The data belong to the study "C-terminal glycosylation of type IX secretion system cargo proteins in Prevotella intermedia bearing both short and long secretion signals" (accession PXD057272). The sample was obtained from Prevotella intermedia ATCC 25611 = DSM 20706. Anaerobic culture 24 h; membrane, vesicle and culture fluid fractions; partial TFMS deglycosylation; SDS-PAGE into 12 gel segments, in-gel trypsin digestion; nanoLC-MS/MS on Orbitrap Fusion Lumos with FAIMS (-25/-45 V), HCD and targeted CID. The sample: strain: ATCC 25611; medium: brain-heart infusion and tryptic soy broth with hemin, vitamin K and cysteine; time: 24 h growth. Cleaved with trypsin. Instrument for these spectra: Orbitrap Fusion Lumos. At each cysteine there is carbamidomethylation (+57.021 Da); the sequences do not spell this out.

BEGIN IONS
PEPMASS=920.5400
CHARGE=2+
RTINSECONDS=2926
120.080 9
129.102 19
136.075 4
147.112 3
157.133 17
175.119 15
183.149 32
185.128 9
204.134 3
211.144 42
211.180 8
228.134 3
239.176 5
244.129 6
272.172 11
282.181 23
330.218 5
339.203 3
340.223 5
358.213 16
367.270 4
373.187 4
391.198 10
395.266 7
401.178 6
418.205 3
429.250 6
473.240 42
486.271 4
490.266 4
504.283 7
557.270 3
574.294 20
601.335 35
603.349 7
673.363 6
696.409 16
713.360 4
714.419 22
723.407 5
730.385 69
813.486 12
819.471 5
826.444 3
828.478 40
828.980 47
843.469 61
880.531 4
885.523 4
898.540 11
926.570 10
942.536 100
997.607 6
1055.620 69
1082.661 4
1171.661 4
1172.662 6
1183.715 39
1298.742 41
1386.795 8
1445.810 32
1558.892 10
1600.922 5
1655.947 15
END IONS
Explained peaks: 175.119: y1, 418.205: y3, 574.294: y5, 673.363: y6, 730.385: y7, 843.469: y8, 942.536: y9, 1055.620: y10, 1183.715: y11, 1298.742: y12, 1445.810: y13, 723.407: y13 2+, 1558.892: y14, 1655.947: y15, 828.478: y15 2+, 185.128: b2, 282.181: b3, 395.266: b4, 898.540: b8, 997.607: b9, 401.178: y3-NH3, 557.270: y5-NH3, 713.360: y7-NH3, 826.444: y8-NH3, 819.471: y15-H2O 2+, 880.531: b8-H2O, 157.133: a2, 367.270: a4, 183.149: internal-LP-CO, 211.144: internal-LP, 244.129: internal-DK, 358.213: internal-PLF, 391.198: internal-FDK, 473.240: internal-PLFD, 504.283: internal-LFDK, 601.335: internal-PLFDK, 714.419: internal-PLFDKI, 120.080: imm(F), 828.980: y15 2+ M+1
Hits:
1) ALPLFDKIVIGVGVNER (99%)
Mods: none
Chemical formula: C85H142N22O23
Cleavages seen: 13 of 16
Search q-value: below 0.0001
Protein match: Phosphopantetheine adenylyltransferase (coaD, A0AAD1BGD0)
Position in protein: 49-65
Observed mass: 1839.065 Da